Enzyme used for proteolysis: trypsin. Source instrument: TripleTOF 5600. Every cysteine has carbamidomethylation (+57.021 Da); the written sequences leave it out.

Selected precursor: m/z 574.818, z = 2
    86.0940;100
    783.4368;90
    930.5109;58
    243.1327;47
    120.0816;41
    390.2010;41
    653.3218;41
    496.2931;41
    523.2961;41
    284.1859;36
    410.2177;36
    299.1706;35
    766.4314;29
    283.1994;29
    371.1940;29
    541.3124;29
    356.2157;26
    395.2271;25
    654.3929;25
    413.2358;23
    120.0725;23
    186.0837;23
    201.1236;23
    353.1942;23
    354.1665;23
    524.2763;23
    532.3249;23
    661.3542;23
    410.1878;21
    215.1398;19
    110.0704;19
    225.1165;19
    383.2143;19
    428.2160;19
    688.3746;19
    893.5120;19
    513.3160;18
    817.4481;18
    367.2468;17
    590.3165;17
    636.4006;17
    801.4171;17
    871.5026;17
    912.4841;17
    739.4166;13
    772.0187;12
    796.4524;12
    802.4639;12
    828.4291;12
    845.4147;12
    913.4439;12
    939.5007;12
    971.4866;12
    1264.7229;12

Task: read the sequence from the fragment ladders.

Precursor at m/z 574.818 and 2+, hence neutral mass 1147.621 Da.

b series from the N-terminal end, starting value H+ (1.007):
b2 243.1327: +242.1254 = possibly E + L/I, or K + N
b3 371.1940: +128.0613 = Q
b4 428.2160: +57.0220 = G
b5 541.3124: +113.0964 = L/I
b6 654.3929: +113.0805 = L/I
b7 783.4368: +129.0439 = E
b8 930.5109: +147.0741 = F
Spacing between the final b ion and MH+ minus water: 200.11 = possibly L/I + S, or T + V

What the steps support is [242.1254 Da]QGLLEF[200.11 Da]; they leave the rest open. Read L as L or I.

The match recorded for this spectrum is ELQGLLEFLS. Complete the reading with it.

EL weighs 242.127, for the gap of 242.1254.
LS weighs 200.116, for the gap of 200.11.
Calculated mass 1147.612 Da; observed 1147.621 Da.

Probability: 99%
Ion assignments:
imm(L/I)	86.0940
imm(F)	120.0816
y(2)-H2O	201.1236
a(2)	215.1398
b(2)	243.1327
b(3)-NH3	354.1665
b(3)	371.1940
b(4)	428.2160
b(5)-H2O	523.2961
b(5)-NH3	524.2763
b(5)	541.3124
y(5)-H2O	590.3165
b(6)	654.3929
b(7)	783.4368
b(8)-H2O	912.4841
b(8)	930.5109